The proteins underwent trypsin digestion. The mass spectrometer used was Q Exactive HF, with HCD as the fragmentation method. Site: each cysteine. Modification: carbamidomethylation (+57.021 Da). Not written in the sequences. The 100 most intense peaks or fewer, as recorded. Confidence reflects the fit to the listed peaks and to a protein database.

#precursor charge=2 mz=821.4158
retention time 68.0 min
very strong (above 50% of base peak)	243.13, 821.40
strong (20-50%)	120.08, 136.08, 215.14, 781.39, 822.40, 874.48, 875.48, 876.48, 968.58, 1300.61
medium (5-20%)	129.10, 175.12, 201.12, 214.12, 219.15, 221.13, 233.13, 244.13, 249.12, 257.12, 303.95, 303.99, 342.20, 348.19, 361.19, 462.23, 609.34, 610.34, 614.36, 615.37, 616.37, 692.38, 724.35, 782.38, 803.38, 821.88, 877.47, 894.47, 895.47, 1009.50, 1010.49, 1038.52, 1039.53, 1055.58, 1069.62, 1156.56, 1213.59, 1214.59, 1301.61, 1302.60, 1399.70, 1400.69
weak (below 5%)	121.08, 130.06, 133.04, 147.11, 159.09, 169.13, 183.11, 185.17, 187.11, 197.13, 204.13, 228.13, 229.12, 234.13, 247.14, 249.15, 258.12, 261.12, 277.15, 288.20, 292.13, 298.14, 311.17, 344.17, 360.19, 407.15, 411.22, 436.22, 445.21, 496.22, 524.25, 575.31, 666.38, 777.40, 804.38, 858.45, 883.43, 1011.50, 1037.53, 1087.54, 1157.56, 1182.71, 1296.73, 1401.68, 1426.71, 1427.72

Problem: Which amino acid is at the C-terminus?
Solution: Arginine, R.

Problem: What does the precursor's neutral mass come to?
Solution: Mass (neutral) 1640.817 Da, computed as (m/z − 1.00728) × 2.

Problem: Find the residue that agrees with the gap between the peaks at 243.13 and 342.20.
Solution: Taking the difference yields 99.07, in agreement with valine (V), residue mass 99.07.

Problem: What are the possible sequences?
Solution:
1) LEVSGFDLGDSFSLR | confident

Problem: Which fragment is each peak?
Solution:
120.08,imm. F
121.08,imm. F isotope
175.12,y1
215.14,a2
243.13,b2
288.20,y2
292.13,internal SGF
342.20,b3
348.19,internal FSL
407.15,internal SGFD
411.22,b4-H2O
609.34,y5
610.34,y5 isotope
724.35,y6
781.39,y7
894.47,y8
895.47,y8 isotope
1009.50,y9
1156.56,y10
1157.56,y10 isotope
1213.59,y11
1214.59,y11 isotope
1300.61,y12
1301.61,y12 isotope
1399.70,y13
1400.69,y13 isotope

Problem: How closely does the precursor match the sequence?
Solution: The calculated m/z comes out at 821.4096, for an error of +7.6 ppm.

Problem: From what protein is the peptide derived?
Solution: Collagen alpha-1(XIX) chain (COL19A1, Q14993), residues 52 to 66.